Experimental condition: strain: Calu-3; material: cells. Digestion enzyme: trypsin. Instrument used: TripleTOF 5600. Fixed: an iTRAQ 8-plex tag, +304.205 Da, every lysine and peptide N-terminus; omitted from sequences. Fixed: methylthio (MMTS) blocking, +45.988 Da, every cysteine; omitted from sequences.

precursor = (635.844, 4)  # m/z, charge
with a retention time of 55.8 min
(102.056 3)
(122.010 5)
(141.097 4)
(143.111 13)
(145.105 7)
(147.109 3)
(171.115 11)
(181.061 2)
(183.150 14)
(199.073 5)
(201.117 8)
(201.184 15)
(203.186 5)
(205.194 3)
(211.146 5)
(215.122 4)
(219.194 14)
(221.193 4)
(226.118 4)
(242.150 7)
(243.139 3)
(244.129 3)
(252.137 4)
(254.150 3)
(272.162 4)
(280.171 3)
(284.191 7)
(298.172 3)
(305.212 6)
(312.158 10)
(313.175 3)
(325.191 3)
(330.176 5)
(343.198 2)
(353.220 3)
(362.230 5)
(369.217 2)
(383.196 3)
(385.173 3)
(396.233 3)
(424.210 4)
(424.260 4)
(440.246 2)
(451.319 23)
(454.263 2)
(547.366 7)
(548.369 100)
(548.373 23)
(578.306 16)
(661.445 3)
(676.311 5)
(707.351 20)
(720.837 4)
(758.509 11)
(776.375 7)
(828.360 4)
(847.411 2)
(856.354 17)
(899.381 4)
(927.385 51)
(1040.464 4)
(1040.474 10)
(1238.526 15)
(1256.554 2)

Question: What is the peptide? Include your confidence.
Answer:
1. GTDECAIESIAVAATPIPK (confidence 0.99)

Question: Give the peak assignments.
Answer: immonium E 102.056, internal AAT-18 226.118, internal AVA 242.150, internal AAT 244.129, internal SIA-18 254.150, internal SIA 272.162, cleaved tag 305.212, internal VAAT 343.198, b1 362.230, y1 451.319, y2 548.373, b3 578.306, y3 661.445, b4 707.351, y4 758.509, b5 856.354, b6 927.385, b7 1040.474, b9-18 1238.526, b9 1256.554

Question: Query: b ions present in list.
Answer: b1, b3, b4, b5, b6, b7 and b9.

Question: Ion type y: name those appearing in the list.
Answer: y1, y2, y3 and y4.

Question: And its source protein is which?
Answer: Dipeptidyl peptidase 1 (CTSC, P53634), residues 444 to 462.